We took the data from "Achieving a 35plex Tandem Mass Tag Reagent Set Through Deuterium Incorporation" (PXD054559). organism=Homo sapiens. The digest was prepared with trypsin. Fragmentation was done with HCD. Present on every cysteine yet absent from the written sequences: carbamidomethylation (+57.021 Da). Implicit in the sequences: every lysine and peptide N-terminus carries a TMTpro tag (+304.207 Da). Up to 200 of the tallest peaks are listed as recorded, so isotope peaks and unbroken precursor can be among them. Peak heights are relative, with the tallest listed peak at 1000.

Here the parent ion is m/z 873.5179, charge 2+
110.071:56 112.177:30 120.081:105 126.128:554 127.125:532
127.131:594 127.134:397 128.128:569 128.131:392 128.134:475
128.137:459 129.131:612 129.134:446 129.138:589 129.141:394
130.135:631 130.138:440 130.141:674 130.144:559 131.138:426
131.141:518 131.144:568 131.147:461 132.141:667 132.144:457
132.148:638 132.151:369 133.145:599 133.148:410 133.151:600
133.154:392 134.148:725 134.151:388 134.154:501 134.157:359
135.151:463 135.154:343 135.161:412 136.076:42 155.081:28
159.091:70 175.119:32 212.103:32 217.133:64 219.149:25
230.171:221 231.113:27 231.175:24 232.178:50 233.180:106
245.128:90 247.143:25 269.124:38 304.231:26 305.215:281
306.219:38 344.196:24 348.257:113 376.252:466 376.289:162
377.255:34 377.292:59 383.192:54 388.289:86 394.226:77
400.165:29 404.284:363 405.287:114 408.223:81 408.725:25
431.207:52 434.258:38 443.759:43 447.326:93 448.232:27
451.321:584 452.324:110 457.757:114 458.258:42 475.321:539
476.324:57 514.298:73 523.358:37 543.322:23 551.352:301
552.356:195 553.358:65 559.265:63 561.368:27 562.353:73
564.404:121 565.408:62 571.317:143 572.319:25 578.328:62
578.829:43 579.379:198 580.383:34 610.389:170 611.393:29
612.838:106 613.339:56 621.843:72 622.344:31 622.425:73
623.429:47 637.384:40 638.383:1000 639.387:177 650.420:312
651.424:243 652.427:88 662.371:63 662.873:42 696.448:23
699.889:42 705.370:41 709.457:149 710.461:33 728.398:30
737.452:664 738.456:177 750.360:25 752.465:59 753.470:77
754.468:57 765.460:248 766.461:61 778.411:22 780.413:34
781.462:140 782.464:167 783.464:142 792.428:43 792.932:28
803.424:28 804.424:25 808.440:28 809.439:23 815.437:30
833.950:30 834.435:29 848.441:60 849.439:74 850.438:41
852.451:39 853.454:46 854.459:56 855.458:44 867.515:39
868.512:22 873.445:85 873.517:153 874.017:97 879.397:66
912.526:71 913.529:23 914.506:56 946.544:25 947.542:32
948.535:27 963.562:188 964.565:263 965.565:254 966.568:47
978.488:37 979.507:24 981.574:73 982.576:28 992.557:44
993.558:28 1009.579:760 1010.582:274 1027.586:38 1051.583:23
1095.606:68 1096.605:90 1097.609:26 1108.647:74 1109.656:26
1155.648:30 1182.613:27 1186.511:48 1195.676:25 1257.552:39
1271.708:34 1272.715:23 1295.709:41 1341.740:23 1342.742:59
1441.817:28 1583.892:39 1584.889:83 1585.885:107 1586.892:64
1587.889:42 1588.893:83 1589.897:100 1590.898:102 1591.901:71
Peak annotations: {"451.321": "y1", "579.379": "y2", "765.460": "y3", "912.526": "y4", "1009.579": "y5", "1108.647": "y6", "1271.708": "y7", "376.252": "b1", "475.321": "b2", "638.383": "b3", "737.452": "b4", "981.574": "b6", "1295.709": "b8", "561.368": "y2-H2O", "562.353": "y2-NH3", "992.557": "y5-NH3", "963.562": "b6-H2O", "348.257": "a1", "447.326": "a2", "610.389": "a3", "709.457": "a4", "873.517": "parent++", "217.133": "int. PF-CO", "245.128": "int. PF", "344.196": "int. VPF", "431.207": "int. PFW", "559.265": "int. PFWQ", "120.081": "imm. F", "136.076": "imm. Y", "159.091": "imm. W", "305.215": "cleaved tag", "126.128": "tag reporter", "127.125": "tag reporter", "127.131": "tag reporter", "127.134": "tag reporter", "128.128": "tag reporter", "128.131": "tag reporter", "128.134": "tag reporter", "128.137": "tag reporter", "129.131": "tag reporter", "129.134": "tag reporter", "129.138": "tag reporter", "129.141": "tag reporter", "130.135": "tag reporter", "130.138": "tag reporter", "130.141": "tag reporter", "130.144": "tag reporter", "131.138": "tag reporter", "131.141": "tag reporter", "131.144": "tag reporter", "131.147": "tag reporter", "132.141": "tag reporter", "132.144": "tag reporter", "132.148": "tag reporter", "132.151": "tag reporter", "133.145": "tag reporter", "133.148": "tag reporter", "133.151": "tag reporter", "133.154": "tag reporter", "134.148": "tag reporter", "134.151": "tag reporter", "134.154": "tag reporter", "134.157": "tag reporter", "135.151": "tag reporter", "135.154": "tag reporter", "135.161": "tag reporter", "306.219": "cleaved tag 13C", "377.255": "b1 13C", "452.324": "y1 13C", "476.324": "b2 13C", "580.383": "y2 13C", "611.393": "a3 13C", "639.387": "b3 13C", "710.461": "a4 13C", "738.456": "b4 13C", "766.461": "y3 13C", "874.017": "parent++ 13C", "913.529": "y4 13C", "982.576": "b6 13C", "993.558": "y5-NH3 13C", "1010.582": "y5 13C", "1109.656": "y6 13C", "1272.715": "y7 13C"}
Likeliest peptide: AVYVPFWQK
Estimated confidence: firm, 99%
Other contenders: n/a
Precursor error: +2.9 ppm; Backbone bonds with an ion: 8 of 8; Source protein: Transcription termination factor 1 (TTF1, Q15361); Position in protein: 809-817; Observed mass: 1745.021 Da; Order not shown by the fragments: none